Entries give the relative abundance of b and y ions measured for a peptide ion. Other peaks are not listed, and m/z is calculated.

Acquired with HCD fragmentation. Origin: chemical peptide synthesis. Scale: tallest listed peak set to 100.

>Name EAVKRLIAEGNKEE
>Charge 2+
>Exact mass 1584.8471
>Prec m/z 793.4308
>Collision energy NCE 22
|mz|Int. [%]|label|
|---:|---:|---:|
|405.198|6|y3|
|576.262|21|y5|
|655.383|81|b12^2|
|705.305|9|y6|
|719.904|100|b13^2|
|728.910|27|y13^2|
|776.342|19|y7|
|810.520|21|b7|
|881.557|11|b8|
|889.426|5|y8|
|1010.599|23|b9|
|1181.664|5|b11|
$$$$

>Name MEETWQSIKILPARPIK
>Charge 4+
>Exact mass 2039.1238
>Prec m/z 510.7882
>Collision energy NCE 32
|mz|Int. [%]|label|
|---:|---:|---:|
|147.113|9|y1|
|260.197|1|y2|
|261.090|23|b2|
|341.224|20|y6^2|
|357.250|2|y3|
|390.133|3|b3|
|397.766|3|y7^2|
|412.611|1|y11^3|
|454.308|1|y8^2|
|455.298|1|y12^3|
|491.181|1|b4|
|513.351|1|y4|
|517.324|7|y13^3|
|518.355|7|y9^2|
|551.007|5|y14^3|
|574.898|2|y10^2|
|584.388|4|y5|
|594.021|4|y15^3|
|618.414|14|y11^2|
|637.035|2|y16^3|
|681.441|100|y6|
|682.443|55|y12^2|
|775.482|14|y13^2|
|794.525|13|y7|
|826.006|13|y14^2|
|890.528|2|y15^2|
|907.609|7|y8|
|1035.704|2|y9|
|1235.820|1|y11|
$$$$

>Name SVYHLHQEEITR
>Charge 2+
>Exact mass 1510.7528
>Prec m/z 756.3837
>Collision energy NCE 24
|mz|Int. [%]|label|
|---:|---:|---:|
|175.119|10|y1|
|187.108|7|b2|
|276.167|5|y2|
|350.171|3|b3|
|389.251|9|y3|
|456.730|1|y7^2|
|487.230|42|b4|
|513.272|1|y8^2|
|518.293|9|y4|
|562.262|2|b9^2|
|581.802|76|y9^2|
|600.314|49|b5|
|647.336|13|y5|
|663.333|95|y10^2|
|669.328|1|b11^2|
|712.868|5|y11^2|
|737.373|16|b6|
|775.394|29|y6|
|865.432|7|b7|
|912.453|100|y7|
|994.474|8|b8|
|1025.537|53|y8|
|1123.517|8|b9|
|1162.596|15|y9|
|1236.601|5|b10|
|1325.660|6|y10|
|1337.648|3|b11|
$$$$

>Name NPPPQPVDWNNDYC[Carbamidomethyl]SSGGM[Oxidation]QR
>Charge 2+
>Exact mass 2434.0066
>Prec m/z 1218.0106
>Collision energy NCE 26
|mz|Int. [%]|label|
|---:|---:|---:|
|212.103|5|b2|
|309.156|7|b3|
|534.267|8|b5|
|564.256|5|y5|
|651.288|3|y6|
|845.415|4|b8|
|898.351|3|y8|
|1061.414|6|y9|
|1063.936|9|y18^2|
|1112.463|100|y19^2|
|1160.989|46|y20^2|
|1374.607|3|b12|
|1537.671|3|b13|
|1590.606|6|y13|
|1901.754|5|y16|
$$$$

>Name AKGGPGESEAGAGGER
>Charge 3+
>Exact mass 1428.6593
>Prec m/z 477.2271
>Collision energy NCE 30
|mz|Int. [%]|label|
|---:|---:|---:|
|175.119|8|y1|
|200.139|10|b2|
|245.124|11|y5^2|
|273.635|6|y6^2|
|361.183|13|y3|
|418.204|88|y4|
|489.242|27|y5|
|546.263|100|y6|
|597.299|21|b7|
|617.300|50|y7|
|684.331|14|b8|
|746.343|7|y8|
|813.374|25|b9|
|884.411|12|b10|
$$$$

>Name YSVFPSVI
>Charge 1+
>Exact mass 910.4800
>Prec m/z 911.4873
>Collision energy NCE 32
|mz|Int. [%]|label|
|---:|---:|---:|
|132.102|3|y1|
|231.170|33|y2|
|251.103|25|b2|
|318.202|9|y3|
|350.171|21|b3|
|415.255|100|y4|
|497.239|6|b4|
|562.324|22|y5|
|594.292|2|b5|
|681.324|2|b6|
$$$$

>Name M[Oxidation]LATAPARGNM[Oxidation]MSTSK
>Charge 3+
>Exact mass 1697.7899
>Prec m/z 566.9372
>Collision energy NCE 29
|mz|Int. [%]|label|
|---:|---:|---:|
|147.113|6|y1|
|234.145|4|y2|
|261.127|23|b2|
|332.164|14|b3|
|335.193|2|y3|
|422.225|1|y4|
|433.212|2|b4|
|500.256|2|b10^2|
|549.755|2|y10^2|
|598.282|30|y11^2|
|633.800|15|y12^2|
|684.324|55|y13^2|
|719.842|100|y14^2|
|776.385|16|y15^2|
$$$$

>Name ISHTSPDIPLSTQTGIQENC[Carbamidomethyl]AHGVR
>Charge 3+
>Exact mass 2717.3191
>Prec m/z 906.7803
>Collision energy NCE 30
|mz|Int. [%]|label|
|---:|---:|---:|
|331.209|53|y3|
|338.182|18|b3|
|439.230|12|b4|
|468.268|41|y4|
|526.262|14|b5|
|620.796|12|y11^2|
|671.320|17|y12^2|
|699.336|12|y6|
|738.342|20|b7|
|813.378|42|y7|
|851.426|100|b8|
|934.458|92|y17^2|
|942.421|51|y8|
|1061.563|21|b10|
|1070.480|93|y9|
|1097.039|39|y20^2|
|1140.556|35|y21^2|
|1240.585|58|y11|
|1341.633|71|y12|
$$$$

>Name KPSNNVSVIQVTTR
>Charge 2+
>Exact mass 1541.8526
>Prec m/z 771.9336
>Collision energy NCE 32
|mz|Int. [%]|label|
|---:|---:|---:|
|175.119|15|y1|
|226.155|37|b2|
|604.341|17|y5|
|640.341|18|b6|
|707.886|46|y13^2|
|717.425|23|y6|
|903.526|100|y8|
|1002.594|31|y9|
|1116.637|14|y10|
|1230.680|22|y11|
|1317.712|38|y12|
|1414.765|49|y13|
$$$$